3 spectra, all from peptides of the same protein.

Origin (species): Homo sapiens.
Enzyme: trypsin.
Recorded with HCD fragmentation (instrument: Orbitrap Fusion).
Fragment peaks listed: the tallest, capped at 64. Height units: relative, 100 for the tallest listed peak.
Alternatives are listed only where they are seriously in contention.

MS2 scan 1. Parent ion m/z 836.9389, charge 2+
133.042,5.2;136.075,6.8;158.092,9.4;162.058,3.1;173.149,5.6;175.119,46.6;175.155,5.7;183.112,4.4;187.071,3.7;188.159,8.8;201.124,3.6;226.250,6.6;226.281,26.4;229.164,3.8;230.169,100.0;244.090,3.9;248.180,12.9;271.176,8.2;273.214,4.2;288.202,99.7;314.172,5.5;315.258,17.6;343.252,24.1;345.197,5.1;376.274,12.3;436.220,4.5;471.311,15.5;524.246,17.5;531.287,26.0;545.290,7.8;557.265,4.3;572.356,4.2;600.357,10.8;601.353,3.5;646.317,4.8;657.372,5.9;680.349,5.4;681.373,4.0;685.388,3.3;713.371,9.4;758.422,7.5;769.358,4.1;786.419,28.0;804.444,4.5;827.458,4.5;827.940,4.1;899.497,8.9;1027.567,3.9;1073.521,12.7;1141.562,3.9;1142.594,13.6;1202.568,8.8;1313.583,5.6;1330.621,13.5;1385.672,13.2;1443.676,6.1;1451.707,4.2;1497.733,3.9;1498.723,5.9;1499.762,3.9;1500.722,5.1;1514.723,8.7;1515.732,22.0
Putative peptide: (tmt)-IQEGEIQDQDLR (near certain, 99%)
Fragment annotation:
230.169 intact tag
288.202 y2
175.119 y1
786.419 b5
531.287 y4
343.252 b1
315.258 a1
471.311 b2
1142.594 b8
1330.621 y11
1385.672 b10
1073.521 y9
600.357 b3
158.092 y1-NH3
899.497 b6
1202.568 y10
271.176 y2-NH3
758.422 a5
657.372 b4
1313.583 y11-NH3
646.317 y5
572.356 a3
827.940 parent-H2O^2
1027.567 b7
244.090 QD internal
187.071 EG internal

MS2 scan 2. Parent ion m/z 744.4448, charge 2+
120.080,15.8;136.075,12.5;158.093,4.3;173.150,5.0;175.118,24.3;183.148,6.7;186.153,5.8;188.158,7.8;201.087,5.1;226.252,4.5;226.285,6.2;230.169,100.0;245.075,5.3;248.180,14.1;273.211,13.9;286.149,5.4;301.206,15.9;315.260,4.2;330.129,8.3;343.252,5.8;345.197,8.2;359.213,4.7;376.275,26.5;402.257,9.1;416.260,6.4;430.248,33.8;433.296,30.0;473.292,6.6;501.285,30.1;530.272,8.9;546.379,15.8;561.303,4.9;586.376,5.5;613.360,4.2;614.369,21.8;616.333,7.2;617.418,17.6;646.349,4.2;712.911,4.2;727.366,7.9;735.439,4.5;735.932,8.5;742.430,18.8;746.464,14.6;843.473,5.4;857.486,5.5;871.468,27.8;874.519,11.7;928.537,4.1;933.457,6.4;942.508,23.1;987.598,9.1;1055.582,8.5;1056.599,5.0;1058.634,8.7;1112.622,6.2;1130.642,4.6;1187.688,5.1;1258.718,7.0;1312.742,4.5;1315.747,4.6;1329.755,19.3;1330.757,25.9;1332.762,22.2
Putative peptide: (tmt)-AEALQEALGK(tmt) (near certain, 99%)
Fragment annotation:
230.169 intact tag
430.248 b2
501.285 b3
433.296 y2
871.468 b6
376.275 y1
942.508 b7
614.369 b4
742.430 b5
617.418 y4
301.206 b1
546.379 y3
746.464 y5
273.211 a1
874.519 y6
402.257 a2
987.598 y7
1058.634 y8
735.932 parent-NH3^2
1055.582 b8
473.292 a3
1112.622 b9
586.376 a4
857.486 y6-NH3
843.473 a6
201.087 EA internal
1187.688 y9
735.439 parent-H2O^2

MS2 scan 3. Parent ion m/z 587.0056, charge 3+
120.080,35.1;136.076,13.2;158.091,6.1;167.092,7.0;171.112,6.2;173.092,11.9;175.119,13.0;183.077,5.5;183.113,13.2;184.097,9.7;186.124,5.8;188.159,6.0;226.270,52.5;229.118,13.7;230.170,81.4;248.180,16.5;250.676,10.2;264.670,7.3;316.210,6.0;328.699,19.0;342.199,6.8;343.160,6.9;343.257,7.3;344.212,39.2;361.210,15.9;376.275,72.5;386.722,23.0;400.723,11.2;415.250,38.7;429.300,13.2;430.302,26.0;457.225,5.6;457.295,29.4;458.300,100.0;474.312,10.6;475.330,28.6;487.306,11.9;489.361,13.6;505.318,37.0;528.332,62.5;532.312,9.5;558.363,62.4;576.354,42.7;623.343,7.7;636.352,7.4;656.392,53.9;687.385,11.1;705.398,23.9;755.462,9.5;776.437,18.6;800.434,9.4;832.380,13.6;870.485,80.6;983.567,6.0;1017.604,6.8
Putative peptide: (tmt)-NALQVDLAEAEK(tmt) (near certain, 99%)
Fragment annotation:
230.170 intact tag
870.485 b6
376.275 y1
528.332 b3
656.392 b4
576.354 y3
344.212 b1
415.250 b2
505.318 y2
705.398 y4
776.437 y5
229.118 DL internal
487.306 y2-H2O
687.385 y4-H2O
755.462 b5
343.160 QVD internal
983.567 b7

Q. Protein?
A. Centrosome-associated protein CEP250 (CEP250, Q9BV73).